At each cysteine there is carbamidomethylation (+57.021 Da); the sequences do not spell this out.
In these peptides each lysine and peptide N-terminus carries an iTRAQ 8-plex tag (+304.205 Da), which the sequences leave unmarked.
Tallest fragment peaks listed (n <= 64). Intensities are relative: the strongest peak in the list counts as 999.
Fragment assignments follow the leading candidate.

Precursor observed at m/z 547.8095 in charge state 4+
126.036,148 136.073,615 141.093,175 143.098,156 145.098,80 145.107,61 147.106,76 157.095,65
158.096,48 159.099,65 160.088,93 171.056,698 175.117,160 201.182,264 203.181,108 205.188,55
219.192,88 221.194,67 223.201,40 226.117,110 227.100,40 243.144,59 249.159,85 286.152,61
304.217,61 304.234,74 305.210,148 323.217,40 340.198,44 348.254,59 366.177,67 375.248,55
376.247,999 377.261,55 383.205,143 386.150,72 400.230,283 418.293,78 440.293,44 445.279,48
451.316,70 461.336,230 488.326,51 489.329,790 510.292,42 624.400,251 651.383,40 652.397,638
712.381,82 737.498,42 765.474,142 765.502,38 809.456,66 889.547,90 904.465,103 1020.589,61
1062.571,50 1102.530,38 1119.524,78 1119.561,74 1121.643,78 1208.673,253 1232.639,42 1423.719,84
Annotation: 451.316: y1 +K; 1423.719: y9; 712.381: y9^2+; 418.293: b1 +I; 489.329: b2 +A; 652.397: b3 +Y; 765.474: b4 +L; 1121.643: b7 +RAE; 461.336: a2; 624.400: a3; 136.073: Imm-Y; 305.210: cleaved tag
Peptide candidates: {"IAYLRAEDSEREK": "secure"}
Elemental formula: C81[13C]14H158N26[15N]2O30; Precursor mass error: -0.9 ppm; Share of listed intensity explained: 35%; Backbone bonds with an ion: 6 of 12; Measured neutral mass: 2187.209 Da; Stretches of unproven order: R5-E7, D8-E12

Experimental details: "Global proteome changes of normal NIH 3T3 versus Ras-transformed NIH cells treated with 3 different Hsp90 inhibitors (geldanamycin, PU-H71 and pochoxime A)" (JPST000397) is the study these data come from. The sample comes from Mus musculus. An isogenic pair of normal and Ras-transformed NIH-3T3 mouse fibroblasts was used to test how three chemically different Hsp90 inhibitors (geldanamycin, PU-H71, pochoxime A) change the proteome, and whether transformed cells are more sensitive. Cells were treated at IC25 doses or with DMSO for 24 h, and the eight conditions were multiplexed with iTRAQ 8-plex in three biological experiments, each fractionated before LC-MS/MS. Protease for the digest: trypsin. Acquisition was done on TripleTOF 5600.